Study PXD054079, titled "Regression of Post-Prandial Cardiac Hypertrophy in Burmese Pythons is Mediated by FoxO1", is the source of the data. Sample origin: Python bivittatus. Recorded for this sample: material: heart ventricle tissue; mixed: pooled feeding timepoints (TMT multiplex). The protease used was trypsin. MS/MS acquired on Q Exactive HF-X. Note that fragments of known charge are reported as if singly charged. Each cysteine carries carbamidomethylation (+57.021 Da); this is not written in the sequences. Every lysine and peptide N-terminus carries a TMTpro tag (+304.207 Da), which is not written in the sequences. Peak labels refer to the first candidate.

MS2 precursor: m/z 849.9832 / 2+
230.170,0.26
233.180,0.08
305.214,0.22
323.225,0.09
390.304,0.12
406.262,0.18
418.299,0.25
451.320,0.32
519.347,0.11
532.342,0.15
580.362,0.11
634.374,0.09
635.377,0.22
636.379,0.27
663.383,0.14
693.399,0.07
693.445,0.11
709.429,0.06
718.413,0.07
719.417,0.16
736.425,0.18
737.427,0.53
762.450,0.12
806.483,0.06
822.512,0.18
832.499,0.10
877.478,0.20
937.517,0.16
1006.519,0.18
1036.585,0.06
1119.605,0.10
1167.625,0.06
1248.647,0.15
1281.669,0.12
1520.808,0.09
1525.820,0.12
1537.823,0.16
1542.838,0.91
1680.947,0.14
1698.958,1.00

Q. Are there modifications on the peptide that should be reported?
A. No reportable modification.

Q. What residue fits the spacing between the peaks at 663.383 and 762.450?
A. Spacing 99.067 -> valine (V), residue mass 99.068.

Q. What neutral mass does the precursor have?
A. The m/z less the proton mass (1.00728), all multiplied by 2, is 1697.952 Da.

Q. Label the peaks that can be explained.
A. y1 at 451.32 | y2 at 580.36 | y3 at 693.45 | y5 at 937.52 | y6 at 1036.59 | y7 at 1167.63 | y8 at 1281.67 | b1 at 418.30 | b2 at 532.34 | b3 at 663.38 | b4 at 762.45 | b5 at 877.48 | b6 at 1006.52 | b7 at 1119.61 | b8 at 1248.65 | a1 at 390.30 | prec at 1698.96 | tag ion at 305.21

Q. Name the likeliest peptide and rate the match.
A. INMVDELEK
Assignment confidence: very strong, 99%

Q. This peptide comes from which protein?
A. Lysine--tRNA ligase (KARS, A0A9F2QZR8), residues 238 to 246.

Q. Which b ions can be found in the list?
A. b1, b2, b3, b4, b5, b6, b7 and b8.